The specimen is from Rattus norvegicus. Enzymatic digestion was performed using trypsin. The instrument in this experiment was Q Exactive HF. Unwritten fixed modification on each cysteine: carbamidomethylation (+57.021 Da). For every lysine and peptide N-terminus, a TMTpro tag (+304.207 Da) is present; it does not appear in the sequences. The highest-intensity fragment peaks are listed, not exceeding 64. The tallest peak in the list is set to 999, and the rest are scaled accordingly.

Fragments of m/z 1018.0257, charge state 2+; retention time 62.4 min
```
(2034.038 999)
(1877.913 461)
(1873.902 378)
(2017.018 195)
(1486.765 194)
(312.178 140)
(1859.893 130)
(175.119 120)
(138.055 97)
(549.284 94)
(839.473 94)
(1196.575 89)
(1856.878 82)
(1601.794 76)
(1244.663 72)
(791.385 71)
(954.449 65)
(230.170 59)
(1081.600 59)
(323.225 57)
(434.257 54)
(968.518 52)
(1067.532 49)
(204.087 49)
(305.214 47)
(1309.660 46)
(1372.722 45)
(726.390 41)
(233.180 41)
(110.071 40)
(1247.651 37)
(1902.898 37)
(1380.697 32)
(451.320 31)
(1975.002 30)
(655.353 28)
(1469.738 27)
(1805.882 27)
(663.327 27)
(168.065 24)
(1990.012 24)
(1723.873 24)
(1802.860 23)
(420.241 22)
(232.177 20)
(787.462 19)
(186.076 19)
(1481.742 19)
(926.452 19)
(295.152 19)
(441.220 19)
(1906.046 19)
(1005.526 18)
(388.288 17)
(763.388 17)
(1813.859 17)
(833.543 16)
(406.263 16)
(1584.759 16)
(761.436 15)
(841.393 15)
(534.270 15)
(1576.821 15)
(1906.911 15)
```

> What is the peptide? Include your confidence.
EDNQYLELATLEHR [confident, 99%]

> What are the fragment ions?
175.119: y1, 312.178: y2, 441.220: y3, 655.353: y5, 726.390: y6, 839.473: y7, 420.241: y7++, 968.518: y8, 1081.600: y9, 1244.663: y10, 1372.722: y11, 1486.765: y12, 1601.794: y13, 434.257: b1, 549.284: b2, 663.327: b3, 791.385: b4, 954.449: b5, 1067.532: b6, 1196.575: b7, 1309.660: b8, 1380.697: b9, 1481.742: b10, 1723.873: b12, 295.152: y2-NH3, 1469.738: y12-NH3, 1584.759: y13-NH3, 1576.821: b11-H2O, 406.263: a1, 763.388: a4, 926.452: a5, 110.071: Imm-H, 305.214: tag ion

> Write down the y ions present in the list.
y1, y2, y3, y5, y6, y7, y8, y9, y10, y11, y12 and y13.

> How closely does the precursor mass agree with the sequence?
Since the calculated m/z is 1018.0244, the error works out to +1.3 ppm.